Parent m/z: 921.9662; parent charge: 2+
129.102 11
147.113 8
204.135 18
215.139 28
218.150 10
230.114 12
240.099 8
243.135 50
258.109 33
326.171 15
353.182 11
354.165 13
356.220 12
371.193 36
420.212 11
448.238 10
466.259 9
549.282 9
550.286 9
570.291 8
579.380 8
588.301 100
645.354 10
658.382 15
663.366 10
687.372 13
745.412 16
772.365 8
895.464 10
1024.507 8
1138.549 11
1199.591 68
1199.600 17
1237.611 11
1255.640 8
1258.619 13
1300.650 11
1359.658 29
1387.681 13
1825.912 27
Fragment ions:
y1-H2O	129.102
y1	147.113
y2	204.135
internal LT	215.139
a2	230.114
b2-H2O	240.099
internal EL	243.135
b2	258.109
b3-H2O	353.182
b3-NH3	354.165
internal ELL	356.220
b3	371.193
y4	420.212
y9^2	448.238
y6-H2O	570.291
y6	588.301
y7	687.372
y9	895.464
y10	1024.507
b10-H2O	1138.549
b11-H2O	1237.611
b11	1255.640
y12	1258.619
y13	1359.658
Possible sequences:
  QELLTSFEAHVPASEGK, 99%
Precursor mass error: +1.0 ppm
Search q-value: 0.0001
Protein: GTPase HflX (hflX, P94478)
Location: 361-377
Taxon: Bacillus subtilis
Order taken from the database: Q1-E2, S6-F7, A9-H10, P12-A13, S14-E15

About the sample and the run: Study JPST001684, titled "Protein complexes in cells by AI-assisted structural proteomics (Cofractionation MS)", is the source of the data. Species sampled: Bacillus subtilis subsp. subtilis str. 168. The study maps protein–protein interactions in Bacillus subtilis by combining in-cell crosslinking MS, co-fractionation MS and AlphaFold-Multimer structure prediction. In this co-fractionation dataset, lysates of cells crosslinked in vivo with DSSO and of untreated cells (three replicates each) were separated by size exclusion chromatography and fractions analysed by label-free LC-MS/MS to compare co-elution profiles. The protease used was trypsin. Spectra were acquired on Q Exactive.